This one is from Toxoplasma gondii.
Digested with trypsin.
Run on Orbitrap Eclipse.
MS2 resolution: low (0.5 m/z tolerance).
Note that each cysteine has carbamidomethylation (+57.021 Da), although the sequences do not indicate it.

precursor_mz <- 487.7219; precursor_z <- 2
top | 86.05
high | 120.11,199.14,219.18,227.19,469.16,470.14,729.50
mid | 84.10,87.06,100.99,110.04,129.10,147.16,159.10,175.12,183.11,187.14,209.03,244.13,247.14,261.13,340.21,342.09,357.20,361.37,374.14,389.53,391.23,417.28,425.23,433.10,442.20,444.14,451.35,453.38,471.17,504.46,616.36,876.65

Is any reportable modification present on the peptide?
The answer is no.

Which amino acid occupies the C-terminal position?
Arginine [R].

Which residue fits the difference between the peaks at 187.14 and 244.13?
Spacing 56.99 -> glycine (G), residue mass 57.02.

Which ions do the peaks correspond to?
729.50 is b(7), 244.13 is b(3), 175.12 is y(1), 357.20 is y(3)-NH3 or y(6)-H2O^2, 159.10 is a(2), 187.14 is b(2), 374.14 is y(3)

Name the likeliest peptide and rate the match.
ADGEMPQAR
Chance of being right: 99%

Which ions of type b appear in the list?
b2, b3 and b7.